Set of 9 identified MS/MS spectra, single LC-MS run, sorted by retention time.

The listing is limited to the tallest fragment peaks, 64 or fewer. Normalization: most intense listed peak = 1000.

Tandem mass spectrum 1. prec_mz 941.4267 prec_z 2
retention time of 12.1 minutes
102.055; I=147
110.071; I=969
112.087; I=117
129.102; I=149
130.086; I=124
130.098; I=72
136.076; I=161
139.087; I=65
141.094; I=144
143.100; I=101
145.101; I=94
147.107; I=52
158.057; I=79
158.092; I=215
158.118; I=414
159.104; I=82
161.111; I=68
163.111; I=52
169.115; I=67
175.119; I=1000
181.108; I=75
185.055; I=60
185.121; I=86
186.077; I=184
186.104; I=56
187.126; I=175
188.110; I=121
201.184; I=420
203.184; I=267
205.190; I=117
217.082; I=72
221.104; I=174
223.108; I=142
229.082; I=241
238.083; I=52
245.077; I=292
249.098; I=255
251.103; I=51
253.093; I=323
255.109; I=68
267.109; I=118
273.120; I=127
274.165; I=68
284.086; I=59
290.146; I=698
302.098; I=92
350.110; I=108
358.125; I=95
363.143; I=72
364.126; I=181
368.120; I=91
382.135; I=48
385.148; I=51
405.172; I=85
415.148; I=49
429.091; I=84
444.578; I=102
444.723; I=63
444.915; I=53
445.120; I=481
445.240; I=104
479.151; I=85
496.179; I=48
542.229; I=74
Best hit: (ac)-ADEGK(itraq8)SYNEHDDR
Posterior probability: 99%
PTMs: acetylation on the N-terminus and an iTRAQ 8-plex tag on K5
Observed mass: 1880.839 Da
Fragment ions:
175.12 y1
110.07 imm H
290.15 y2
229.08 b2
158.09 y1-NH3
364.13 int EHD-H2O
136.08 imm Y
102.06 imm E
273.12 y2-NH3
112.09 imm R-NH3
358.13 b3
302.10 int DEG
368.12 int HDD
405.17 y3
542.23 y4
284.09 int DEG-H2O
415.15 b4
496.18 int NEHD
382.14 int EHD

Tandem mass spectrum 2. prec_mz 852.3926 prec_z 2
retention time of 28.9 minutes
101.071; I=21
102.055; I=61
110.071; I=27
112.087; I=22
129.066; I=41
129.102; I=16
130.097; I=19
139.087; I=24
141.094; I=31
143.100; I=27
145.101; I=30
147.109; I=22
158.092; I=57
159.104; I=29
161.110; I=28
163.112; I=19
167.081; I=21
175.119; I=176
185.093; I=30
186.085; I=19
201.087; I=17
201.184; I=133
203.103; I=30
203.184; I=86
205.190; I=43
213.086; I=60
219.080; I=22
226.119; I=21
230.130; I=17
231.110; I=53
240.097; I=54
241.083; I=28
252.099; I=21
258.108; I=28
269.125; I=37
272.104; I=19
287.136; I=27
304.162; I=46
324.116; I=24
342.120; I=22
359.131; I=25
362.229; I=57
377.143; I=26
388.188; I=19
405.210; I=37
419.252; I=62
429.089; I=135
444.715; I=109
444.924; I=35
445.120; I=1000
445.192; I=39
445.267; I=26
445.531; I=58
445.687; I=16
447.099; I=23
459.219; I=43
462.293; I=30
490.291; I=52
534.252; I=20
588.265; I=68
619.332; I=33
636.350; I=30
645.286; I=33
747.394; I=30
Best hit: (itraq8)-GGAEQFM(ox)EETER
Posterior probability: 99%
PTMs: an iTRAQ 8-plex tag on the N-terminus and oxidation on M7
Source protein: T-complex protein 1 subunit eta (Cct7, A0A8I6AR12)
Observed mass: 1702.771 Da
Fragment ions:
175.12 y1
419.25 b2
102.06 imm E
158.09 y1-NH3
490.29 b3
304.16 y2
405.21 y3
619.33 b4
645.29 y5-H2O
747.39 b5
462.29 a3
287.14 y2-NH3
112.09 imm R-NH3
101.07 imm Q
534.25 y4

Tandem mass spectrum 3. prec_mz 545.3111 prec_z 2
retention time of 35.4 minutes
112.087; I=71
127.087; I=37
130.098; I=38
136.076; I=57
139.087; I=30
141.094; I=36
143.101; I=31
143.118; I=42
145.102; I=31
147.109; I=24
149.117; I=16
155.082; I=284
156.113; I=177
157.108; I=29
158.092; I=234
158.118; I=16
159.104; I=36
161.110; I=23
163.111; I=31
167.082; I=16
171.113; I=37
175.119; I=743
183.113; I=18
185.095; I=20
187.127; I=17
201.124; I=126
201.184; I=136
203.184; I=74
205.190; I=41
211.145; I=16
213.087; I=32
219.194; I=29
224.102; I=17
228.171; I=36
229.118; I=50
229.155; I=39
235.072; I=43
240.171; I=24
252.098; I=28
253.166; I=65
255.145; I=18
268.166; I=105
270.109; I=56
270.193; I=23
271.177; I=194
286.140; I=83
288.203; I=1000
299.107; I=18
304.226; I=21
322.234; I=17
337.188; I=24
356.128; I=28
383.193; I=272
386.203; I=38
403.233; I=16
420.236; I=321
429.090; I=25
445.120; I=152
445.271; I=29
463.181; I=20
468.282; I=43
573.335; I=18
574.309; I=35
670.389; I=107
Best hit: (itraq8)-DPGLDLR
Posterior probability: 99%
PTMs: an iTRAQ 8-plex tag on the N-terminus
Observed mass: 1088.608 Da
Fragment ions:
288.20 y2
175.12 y1
420.24 b1
155.08 int PG
383.19 int PGLD
158.09 y1-NH3
271.18 y2-NH3
201.12 int LD-CO
670.39 y6
268.17 int PGL
286.14 int GLD
112.09 imm R-NH3
229.12 int LD
143.12 int GL-CO
386.20 y3-NH3
171.11 int GL
127.09 int PG-CO
574.31 b3
157.11 y1-H2O
270.19 y2-H2O
573.34 y5
403.23 y3

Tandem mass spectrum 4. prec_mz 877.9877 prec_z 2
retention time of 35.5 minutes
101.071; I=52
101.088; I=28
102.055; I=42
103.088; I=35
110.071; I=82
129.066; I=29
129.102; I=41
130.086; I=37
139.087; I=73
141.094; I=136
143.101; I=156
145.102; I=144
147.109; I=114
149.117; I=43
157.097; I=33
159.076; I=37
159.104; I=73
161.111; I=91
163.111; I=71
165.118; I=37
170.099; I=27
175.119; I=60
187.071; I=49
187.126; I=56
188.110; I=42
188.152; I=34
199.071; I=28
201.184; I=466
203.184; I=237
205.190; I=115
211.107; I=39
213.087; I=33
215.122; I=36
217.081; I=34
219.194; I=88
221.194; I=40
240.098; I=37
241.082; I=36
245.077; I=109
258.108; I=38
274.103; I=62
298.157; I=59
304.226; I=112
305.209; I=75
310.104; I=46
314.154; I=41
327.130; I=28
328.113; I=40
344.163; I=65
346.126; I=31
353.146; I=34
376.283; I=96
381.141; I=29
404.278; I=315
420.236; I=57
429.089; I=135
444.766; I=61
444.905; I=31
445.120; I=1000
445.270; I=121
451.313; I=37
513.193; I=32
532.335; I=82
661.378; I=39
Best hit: (itraq8)-VQESADELQK(itraq8)
Posterior probability: 90%
PTMs: an iTRAQ 8-plex tag on the N-terminus and an iTRAQ 8-plex tag on K10
Source protein: ADP-ribosylation factor 5 (Arf5, P84083)
Observed mass: 1753.961 Da
Fragment ions:
404.28 b1
376.28 a1
532.34 b2
305.21 tag ion
101.07 imm Q
102.06 imm E
661.38 b3
451.31 y1

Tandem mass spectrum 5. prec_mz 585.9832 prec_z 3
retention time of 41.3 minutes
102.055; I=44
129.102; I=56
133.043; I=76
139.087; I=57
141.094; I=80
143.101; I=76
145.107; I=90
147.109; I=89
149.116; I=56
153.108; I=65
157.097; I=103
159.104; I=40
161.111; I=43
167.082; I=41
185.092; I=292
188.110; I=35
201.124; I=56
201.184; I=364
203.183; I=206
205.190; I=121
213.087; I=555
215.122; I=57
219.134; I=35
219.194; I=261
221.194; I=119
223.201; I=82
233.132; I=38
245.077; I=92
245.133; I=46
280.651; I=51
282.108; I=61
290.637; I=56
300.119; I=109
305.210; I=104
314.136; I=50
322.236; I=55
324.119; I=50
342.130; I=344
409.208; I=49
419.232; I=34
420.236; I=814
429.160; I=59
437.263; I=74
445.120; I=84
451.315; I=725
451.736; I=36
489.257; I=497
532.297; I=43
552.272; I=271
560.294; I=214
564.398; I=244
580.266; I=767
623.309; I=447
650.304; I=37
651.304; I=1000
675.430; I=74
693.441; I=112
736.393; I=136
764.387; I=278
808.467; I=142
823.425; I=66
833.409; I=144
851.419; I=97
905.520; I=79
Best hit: (itraq8)-DC(cam)ALSPDELK(itraq8)
Posterior probability: 99%
PTMs: an iTRAQ 8-plex tag on the N-terminus, carbamidomethylation on C2 and an iTRAQ 8-plex tag on K10
Source protein: Mitochondrial Rho GTPase (Rhot1, A1L1L6)
Observed mass: 1754.928 Da
Fragment ions:
651.30 b3
420.24 b1
580.27 b2
451.32 y1
213.09 int PD
623.31 a3
342.13 int PDE
185.09 int SP
764.39 b4
552.27 a2
564.40 y2
833.41 b5-H2O
808.47 y4
736.39 a4
693.44 y3
300.12 int SPD
305.21 tag ion
157.10 int SP-CO
851.42 b5
245.08 int DE
905.52 y5
133.04 imm C(cam)
675.43 y3-H2O
823.43 a5
282.11 int SPD-H2O
429.16 int SPDE
201.12 int LS
324.12 int PDE-H2O
102.06 imm E
167.08 int SP-H2O

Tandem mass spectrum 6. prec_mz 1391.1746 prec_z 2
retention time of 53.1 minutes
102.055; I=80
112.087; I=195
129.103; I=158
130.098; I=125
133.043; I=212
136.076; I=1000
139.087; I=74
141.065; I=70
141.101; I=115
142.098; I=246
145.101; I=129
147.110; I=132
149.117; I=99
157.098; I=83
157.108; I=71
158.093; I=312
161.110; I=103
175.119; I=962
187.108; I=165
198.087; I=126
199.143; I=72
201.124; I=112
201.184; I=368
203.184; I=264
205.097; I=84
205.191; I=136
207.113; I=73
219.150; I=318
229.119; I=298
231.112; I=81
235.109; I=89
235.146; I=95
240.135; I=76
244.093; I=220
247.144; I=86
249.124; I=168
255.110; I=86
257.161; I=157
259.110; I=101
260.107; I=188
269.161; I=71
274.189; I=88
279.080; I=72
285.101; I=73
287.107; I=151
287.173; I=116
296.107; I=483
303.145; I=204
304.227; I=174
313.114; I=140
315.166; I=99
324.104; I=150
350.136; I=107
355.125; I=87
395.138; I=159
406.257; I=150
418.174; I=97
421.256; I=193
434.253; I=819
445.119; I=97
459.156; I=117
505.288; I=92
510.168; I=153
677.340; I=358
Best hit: (itraq8)-EAGDVC(cam)YADVYRDGTGVVEFVR
Posterior probability: 90%
PTMs: an iTRAQ 8-plex tag on the N-terminus and carbamidomethylation on C6
Observed mass: 2780.335 Da
Fragment ions:
136.08 imm Y
175.12 y1
434.25 b1
677.34 b4
158.09 y1-NH3
244.09 int AGD
133.04 imm C(cam)
112.09 imm R-NH3
421.26 y3
395.14 int C(cam)YA
257.16 y2-NH3
510.17 int C(cam)YAD
406.26 a1
350.14 int YAD
315.17 int GTGV
505.29 b2
274.19 y2
102.06 imm E
157.11 y1-H2O

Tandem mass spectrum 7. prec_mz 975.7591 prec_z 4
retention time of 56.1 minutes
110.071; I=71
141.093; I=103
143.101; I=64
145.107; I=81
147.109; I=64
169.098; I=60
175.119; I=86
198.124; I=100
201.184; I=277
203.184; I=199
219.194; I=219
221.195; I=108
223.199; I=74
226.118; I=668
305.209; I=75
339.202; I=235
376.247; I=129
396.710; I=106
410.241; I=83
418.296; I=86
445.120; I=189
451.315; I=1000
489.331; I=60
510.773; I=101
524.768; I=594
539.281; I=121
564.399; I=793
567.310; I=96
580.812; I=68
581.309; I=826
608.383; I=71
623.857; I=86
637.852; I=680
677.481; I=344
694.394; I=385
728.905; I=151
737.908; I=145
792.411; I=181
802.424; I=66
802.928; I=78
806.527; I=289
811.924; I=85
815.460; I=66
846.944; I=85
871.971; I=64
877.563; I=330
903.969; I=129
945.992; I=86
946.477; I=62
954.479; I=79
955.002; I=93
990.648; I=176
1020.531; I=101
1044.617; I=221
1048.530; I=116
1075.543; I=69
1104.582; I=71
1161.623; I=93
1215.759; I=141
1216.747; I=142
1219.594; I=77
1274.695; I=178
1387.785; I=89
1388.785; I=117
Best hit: (itraq8)-SREDQQLLLSM(ox)ANTLEDGDM(ox)TPQLAEIIK(itraq8)
Posterior probability: 99%
PTMs: an iTRAQ 8-plex tag on the N-terminus, oxidation on M11, oxidation on M20 and an iTRAQ 8-plex tag on K29
Source protein: Guanine nucleotide-binding protein G(t) subunit alpha-3 (Gnat3, P29348)
Observed mass: 3899.007 Da
Fragment ions:
451.32 y1
581.31 b7²⁺
564.40 y2
637.85 b8²⁺
226.12 int PQ
524.77 b6²⁺
694.39 b9²⁺
677.48 y3
877.56 y5
806.53 y4
339.20 int PQL
792.41 b4
1274.70 b8
990.65 y6
728.91 b10-H2O²⁺
737.91 b10²⁺
1216.75 y8 13C
1215.76 y8
903.97 b13²⁺
539.28 int PQLAE
1388.79 b9 13C
1048.53 b6
396.71 b4²⁺
1020.53 a6
198.12 int PQ-CO
1161.62 b7
1387.79 b9
846.94 b12²⁺
410.24 int PQLA
954.48 b14²⁺
802.93 b11-H2O²⁺ 13C
305.21 tag ion
608.38 y8²⁺
1104.58 y17²⁺
1075.54 b16²⁺
802.42 b11-H2O²⁺

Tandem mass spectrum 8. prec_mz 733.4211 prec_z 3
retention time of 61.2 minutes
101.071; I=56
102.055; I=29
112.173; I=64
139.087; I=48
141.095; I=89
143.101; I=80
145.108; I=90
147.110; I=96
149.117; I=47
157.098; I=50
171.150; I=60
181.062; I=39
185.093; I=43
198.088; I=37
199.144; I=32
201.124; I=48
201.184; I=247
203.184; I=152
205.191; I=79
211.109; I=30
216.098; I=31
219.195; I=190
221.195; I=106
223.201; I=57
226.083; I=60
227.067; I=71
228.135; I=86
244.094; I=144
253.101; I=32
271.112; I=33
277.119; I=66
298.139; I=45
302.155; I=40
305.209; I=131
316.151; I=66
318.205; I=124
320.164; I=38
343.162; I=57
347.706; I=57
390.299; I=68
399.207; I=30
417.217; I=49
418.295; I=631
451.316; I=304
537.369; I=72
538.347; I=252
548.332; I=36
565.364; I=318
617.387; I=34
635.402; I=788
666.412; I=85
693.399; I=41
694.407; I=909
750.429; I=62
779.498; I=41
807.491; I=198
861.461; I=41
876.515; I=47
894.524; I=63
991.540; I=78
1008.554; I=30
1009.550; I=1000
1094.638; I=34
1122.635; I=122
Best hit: (itraq8)-LFEISDIVVQDPSK(itraq8)
Posterior probability: 99%
PTMs: an iTRAQ 8-plex tag on the N-terminus and an iTRAQ 8-plex tag on K14
Observed mass: 2197.241 Da
Fragment ions:
1009.55 b6
694.41 b3
635.40 y3
418.30 b1
565.36 b2
451.32 y1
538.35 y2
807.49 b4
244.09 int QD
305.21 tag ion
318.21 y3²⁺
1122.64 b7
228.14 int VQ
666.41 a3
991.54 b6-H2O
537.37 a2
390.30 a1
316.15 int ISD
277.12 int FE
894.52 b5
750.43 y4
171.15 int VV-CO
343.16 int VQD
101.07 imm Q
157.10 int PS-CO
201.12 int IS
876.52 b5-H2O
298.14 int ISD-H2O
185.09 int PS
779.50 a4
861.46 y5-NH3
1094.64 a7
617.39 y3-H2O
199.14 int VV
216.10 int QD-CO
102.06 imm E

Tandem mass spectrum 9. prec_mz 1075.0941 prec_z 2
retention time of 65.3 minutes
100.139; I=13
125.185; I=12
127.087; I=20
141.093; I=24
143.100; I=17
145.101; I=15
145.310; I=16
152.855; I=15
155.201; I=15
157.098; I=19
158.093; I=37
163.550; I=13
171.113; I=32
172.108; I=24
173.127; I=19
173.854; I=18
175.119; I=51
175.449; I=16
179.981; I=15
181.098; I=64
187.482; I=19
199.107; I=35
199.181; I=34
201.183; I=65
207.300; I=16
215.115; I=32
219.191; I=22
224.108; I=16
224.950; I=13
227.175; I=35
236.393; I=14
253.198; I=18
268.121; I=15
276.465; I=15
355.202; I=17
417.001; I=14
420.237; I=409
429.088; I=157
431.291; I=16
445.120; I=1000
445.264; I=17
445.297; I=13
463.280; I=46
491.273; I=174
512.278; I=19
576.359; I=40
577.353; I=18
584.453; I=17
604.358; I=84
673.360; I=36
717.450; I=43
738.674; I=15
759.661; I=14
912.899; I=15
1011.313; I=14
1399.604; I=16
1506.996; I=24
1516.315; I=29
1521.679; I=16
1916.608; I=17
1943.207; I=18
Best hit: (itraq8)-DALLLLM(ox)ALSDGSPTVGR
Posterior probability: 90%
PTMs: an iTRAQ 8-plex tag on the N-terminus and oxidation on M7
Source protein: FHF complex subunit HOOK-interacting protein 1B (Fhip1b, Q66H54)
Observed mass: 2148.174 Da
Fragment ions:
420.24 b1
491.27 b2
604.36 b3
175.12 y1
463.28 a2
717.45 b4
576.36 a3
158.09 y1-NH3
673.36 y7
215.12 y2-NH3
512.28 y5-NH3
577.35 a3 13C
355.20 int PTVG

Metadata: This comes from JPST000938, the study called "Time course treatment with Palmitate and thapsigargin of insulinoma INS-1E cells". Derived from Rattus rattus. Recorded for this sample: material: INS-1E insulinoma cells; strain: INS-1E. Proteins were cut into peptides with trypsin. Fragmentation: HCD; instrument: LTQ Orbitrap Velos.